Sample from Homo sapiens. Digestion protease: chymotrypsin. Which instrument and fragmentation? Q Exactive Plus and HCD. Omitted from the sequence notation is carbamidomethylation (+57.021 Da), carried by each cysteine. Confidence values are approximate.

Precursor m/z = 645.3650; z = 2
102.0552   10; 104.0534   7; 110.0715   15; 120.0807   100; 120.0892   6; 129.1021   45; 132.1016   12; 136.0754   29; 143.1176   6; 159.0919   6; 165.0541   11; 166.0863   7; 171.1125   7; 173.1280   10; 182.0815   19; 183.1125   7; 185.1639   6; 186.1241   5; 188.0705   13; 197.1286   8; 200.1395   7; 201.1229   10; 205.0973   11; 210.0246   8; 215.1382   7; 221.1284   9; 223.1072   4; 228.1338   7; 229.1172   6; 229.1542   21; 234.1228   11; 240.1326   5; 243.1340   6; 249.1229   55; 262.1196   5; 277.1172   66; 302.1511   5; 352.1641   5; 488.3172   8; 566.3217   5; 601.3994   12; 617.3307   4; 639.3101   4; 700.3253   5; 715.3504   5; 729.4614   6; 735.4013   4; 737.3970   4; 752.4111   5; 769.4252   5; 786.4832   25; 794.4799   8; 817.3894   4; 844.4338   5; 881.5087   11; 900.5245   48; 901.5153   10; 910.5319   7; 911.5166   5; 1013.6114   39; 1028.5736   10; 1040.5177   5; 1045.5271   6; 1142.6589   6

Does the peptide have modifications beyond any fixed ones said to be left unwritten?
None to report.

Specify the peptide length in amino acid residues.
11 residues in total.

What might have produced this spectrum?
FELNGQLRSIL
Assignment confidence: 99%

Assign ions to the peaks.
imm. E 102.0552
imm. F 120.0807
y1 132.1016
int(SI-28) 173.1280
int(SI-18) 183.1125
int(LN-28) 200.1395
int(SI) 201.1229
int(EL-28) 215.1382
int(LN) 228.1338
int(EL) 243.1340
a2 249.1229
b2 277.1172
y4 488.3172
y5 601.3994
y6 729.4614
y7 786.4832
y8 900.5245
y9 1013.6114
b9 1045.5271
y10 1142.6589

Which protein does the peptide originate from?
Pyruvate carboxylase, mitochondrial (PC, P11498), residues 1078 to 1088.